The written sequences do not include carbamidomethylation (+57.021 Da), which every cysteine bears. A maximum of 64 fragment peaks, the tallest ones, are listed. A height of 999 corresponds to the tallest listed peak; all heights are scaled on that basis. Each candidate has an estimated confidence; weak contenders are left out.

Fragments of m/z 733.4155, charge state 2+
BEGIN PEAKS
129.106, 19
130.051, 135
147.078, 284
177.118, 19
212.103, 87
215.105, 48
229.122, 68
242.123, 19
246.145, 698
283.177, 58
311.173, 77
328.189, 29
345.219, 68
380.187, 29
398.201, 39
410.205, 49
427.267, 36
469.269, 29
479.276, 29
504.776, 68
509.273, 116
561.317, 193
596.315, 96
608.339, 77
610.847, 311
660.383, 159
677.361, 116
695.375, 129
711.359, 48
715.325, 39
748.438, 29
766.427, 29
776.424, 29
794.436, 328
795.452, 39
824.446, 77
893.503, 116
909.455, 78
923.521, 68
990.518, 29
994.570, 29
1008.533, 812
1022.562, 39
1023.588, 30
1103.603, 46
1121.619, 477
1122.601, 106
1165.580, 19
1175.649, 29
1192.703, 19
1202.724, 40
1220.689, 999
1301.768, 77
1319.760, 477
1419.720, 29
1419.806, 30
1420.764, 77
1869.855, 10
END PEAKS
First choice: VPTPNVSVVDLVVQ, 90% or PVTPNVSVVDLVVQ, 10%
Two adjacent residues could be the other way round.
Modified residues: none; Elemental formula: C66H112N16O21; Calculated mass: 1464.8188 Da; Backbone bonds with an ion: 9 of 13; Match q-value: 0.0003; Cleavage: one end was not made by the enzyme; Stretches of unproven order: V1-N5
Peak annotations (best match):
BEGIN PEAKS
129.106, 19 <?>
130.051, 135 <y(1)-NH3>
147.078, 284 <y(1)>
177.118, 19 <?>
212.103, 87 <int PN>
215.105, 48 <int VD>
229.122, 68 <y(2)-NH3>
242.123, 19 <?>
246.145, 698 <y(2)>
283.177, 58 <?>
311.173, 77 <int PNV>
328.189, 29 <y(3)-NH3>
345.219, 68 <y(3)>
380.187, 29 <?>
398.201, 39 <int PNVS>
410.205, 49 <int PTPN>
427.267, 36 <?>
469.269, 29 <?>
479.276, 29 <?>
504.776, 68 <?>
509.273, 116 <b(5)>
561.317, 193 <?>
596.315, 96 <?>
608.339, 77 <b(6)>
610.847, 311 <?>
660.383, 159 <?>
677.361, 116 <b(7)-H2O>
695.375, 129 <b(7)>
711.359, 48 <?>
715.325, 39 <?>
748.438, 29 <?>
766.427, 29 <?>
776.424, 29 <b(8)-H2O>
794.436, 328 <b(8)>
795.452, 39 <?>
824.446, 77 <?>
893.503, 116 <b(9)>
909.455, 78 <?>
923.521, 68 <?>
990.518, 29 <b(10)-H2O>
994.570, 29 <?>
1008.533, 812 <b(10)>
1022.562, 39 <?>
1023.588, 30 <?>
1103.603, 46 <b(11)-H2O>
1121.619, 477 <b(11)>
1122.601, 106 <?>
1165.580, 19 <?>
1175.649, 29 <?>
1192.703, 19 <?>
1202.724, 40 <?>
1220.689, 999 <b(12)>
1301.768, 77 <b(13)-H2O>
1319.760, 477 <b(13)>
1419.720, 29 <?>
1419.806, 30 <?>
1420.764, 77 <?>
1869.855, 10 <?>
END PEAKS

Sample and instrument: The material is from Arabidopsis thaliana. enzyme=trypsin. The mass spectrometer used for acquisition was TripleTOF 5600.